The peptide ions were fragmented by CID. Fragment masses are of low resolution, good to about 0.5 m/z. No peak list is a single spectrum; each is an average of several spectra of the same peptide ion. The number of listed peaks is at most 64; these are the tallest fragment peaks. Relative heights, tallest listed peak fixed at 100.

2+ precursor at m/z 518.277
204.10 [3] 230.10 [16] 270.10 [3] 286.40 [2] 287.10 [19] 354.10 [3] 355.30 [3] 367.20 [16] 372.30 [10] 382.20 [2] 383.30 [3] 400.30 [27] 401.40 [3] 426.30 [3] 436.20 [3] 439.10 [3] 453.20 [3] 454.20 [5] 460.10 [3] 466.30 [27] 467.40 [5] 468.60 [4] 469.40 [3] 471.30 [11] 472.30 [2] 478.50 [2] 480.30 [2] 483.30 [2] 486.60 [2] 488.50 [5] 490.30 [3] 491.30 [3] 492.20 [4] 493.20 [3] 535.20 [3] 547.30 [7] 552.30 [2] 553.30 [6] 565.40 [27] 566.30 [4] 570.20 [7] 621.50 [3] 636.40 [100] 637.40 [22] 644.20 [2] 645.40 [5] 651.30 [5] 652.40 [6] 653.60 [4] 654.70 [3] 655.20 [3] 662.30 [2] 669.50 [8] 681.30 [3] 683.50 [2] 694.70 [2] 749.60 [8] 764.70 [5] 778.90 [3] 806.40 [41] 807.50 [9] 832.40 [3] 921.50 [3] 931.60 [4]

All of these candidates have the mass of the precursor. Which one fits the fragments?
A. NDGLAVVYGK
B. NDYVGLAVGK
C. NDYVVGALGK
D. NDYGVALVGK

A.

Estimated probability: 99%
Matched peaks: 204.10: y2 | 367.20: y3 | 466.30: y4 | 565.40: y5 | 636.40: y6 | 749.60: y7 | 806.40: y8 | 921.50: y9 | 230.10: b2 | 287.10: b3 | 400.30: b4 | 471.30: b5 | 669.50: b7 | 832.40: b8 | 270.10: b3-NH3 | 382.20: b4-H2O | 453.20: b5-H2O | 454.20: b5-NH3 | 552.30: b6-H2O | 553.30: b6-NH3 | 651.30: b7-H2O | 652.40: b7-NH3 | 372.30: a4 | 401.40: b4 isotope | 467.40: y4 isotope | 472.30: b5 isotope | 566.30: y5 isotope | 637.40: y6 isotope | 807.50: y8 isotope